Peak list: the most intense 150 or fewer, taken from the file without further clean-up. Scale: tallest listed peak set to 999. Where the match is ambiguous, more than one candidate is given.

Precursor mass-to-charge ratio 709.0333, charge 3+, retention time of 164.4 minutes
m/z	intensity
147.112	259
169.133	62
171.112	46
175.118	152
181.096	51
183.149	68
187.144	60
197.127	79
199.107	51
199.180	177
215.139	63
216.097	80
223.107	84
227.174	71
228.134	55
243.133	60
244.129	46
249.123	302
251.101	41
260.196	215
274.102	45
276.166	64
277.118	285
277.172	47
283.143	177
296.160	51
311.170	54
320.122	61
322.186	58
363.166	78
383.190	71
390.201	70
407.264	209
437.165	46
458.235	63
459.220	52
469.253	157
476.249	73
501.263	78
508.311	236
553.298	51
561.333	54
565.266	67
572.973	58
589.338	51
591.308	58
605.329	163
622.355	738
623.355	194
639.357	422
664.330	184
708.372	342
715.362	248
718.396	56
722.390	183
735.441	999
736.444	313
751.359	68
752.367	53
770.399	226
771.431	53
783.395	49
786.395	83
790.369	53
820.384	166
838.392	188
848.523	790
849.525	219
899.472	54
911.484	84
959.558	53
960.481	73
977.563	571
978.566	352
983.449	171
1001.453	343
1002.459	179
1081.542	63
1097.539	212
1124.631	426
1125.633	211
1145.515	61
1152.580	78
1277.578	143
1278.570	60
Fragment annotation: 147.112 y1 +K; 260.196 y2 +L; 407.264 y3 +F; 508.311 y4 +T; 622.355 y5 +N; 735.441 y6 +L; 848.523 y7 +L; 977.563 y8 +E; 1124.631 y9 +F; 501.263 b5; 664.330 b6 +Y; 751.359 b7 +S; 838.392 b8 +S; 1001.453 b9 +Y; 605.329 y5-17; 959.558 y8-18; 820.384 b8-18; 983.449 b9-18; 199.180 internal LL-28; 215.139 internal EL-28; 216.097 internal NT; 223.107 internal YS-28; 227.174 internal LL; 228.134 internal LN; 243.133 internal EL; 244.129 internal KD; 249.123 internal TF; 251.101 internal YS; 274.102 internal DSA; 277.118 internal FE; 363.166 internal NTF; 390.201 internal FEL; 437.165 internal DSAY; 476.249 internal LNTF; 623.355 y5 isotope; 736.444 y6 isotope; 752.367 b7 isotope; 849.525 y7 isotope; 978.566 y8 isotope; 1002.459 b9 isotope; 1125.633 y9 isotope
Candidate peptides:
1. VKDSAYSSYFELLNTFLK (confidence 0.99)
Mods: none; Monoisotopic mass: 2124.0779 Da; Error: +0.1 ppm; Intensity explained: 68%; Organism: Saccharomyces cerevisiae; Order taken from the database: V1-A5

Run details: Origin (species): Saccharomyces cerevisiae. Recorded for this sample: material: whole cell lysate, affinity pulldown eluate; medium: YPD; time: mid-exponential phase. Digest: trypsin. The instrument was Q Exactive.